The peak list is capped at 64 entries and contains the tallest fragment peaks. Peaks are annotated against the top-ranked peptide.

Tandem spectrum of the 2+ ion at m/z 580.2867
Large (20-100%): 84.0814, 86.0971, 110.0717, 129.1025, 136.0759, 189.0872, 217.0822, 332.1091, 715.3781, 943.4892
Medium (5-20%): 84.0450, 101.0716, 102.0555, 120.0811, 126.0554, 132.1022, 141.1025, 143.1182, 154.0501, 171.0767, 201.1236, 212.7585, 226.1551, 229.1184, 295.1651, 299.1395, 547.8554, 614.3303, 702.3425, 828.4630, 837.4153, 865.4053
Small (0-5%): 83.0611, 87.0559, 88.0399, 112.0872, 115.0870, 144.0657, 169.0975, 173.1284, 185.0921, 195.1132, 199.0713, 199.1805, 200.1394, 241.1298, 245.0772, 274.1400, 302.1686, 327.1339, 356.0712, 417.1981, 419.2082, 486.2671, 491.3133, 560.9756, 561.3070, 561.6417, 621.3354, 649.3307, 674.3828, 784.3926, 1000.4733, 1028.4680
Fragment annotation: 132.1022 -> y1 | 295.1651 -> y2 | 614.3303 -> y4 | 715.3781 -> y5 | 828.4630 -> y6 | 943.4892 -> y7 | 217.0822 -> b2 | 332.1091 -> b3 | 702.3425 -> b6 | 865.4053 -> b7 | 1028.4680 -> b8 | 199.0713 -> b2-H2O | 189.0872 -> a2 | 837.4153 -> a7 | 1000.4733 -> a8 | 201.1236 -> internal DI-CO | 229.1184 -> internal DI | 245.0772 -> internal ED | 299.1395 -> internal YY-CO | 327.1339 -> internal YY | 486.2671 -> internal DITR | 84.0450 -> immonium E-H2O | 86.0971 -> immonium L/I | 88.0399 -> immonium D | 102.0555 -> immonium E | 112.0872 -> immonium R-NH3 | 136.0759 -> immonium Y
Suggested sequence: SEDITRYYL, probability 99%
Calculated monoisotopic mass: 1158.5557 Da
Bonds covered: 7 of 8
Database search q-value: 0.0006
Protein: Band 4.1-like protein 3 (EPB41L3, Q9Y2J2)
Position in protein: 197-205
Organism: Homo sapiens
Observed mass: 1158.559 Da
Order taken from the database: S1-E2

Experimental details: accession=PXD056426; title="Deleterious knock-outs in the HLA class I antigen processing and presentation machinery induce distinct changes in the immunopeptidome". Species: Homo sapiens. Enzyme: none (no digestion step). Instrument and fragmentation method: Q Exactive HF, HCD.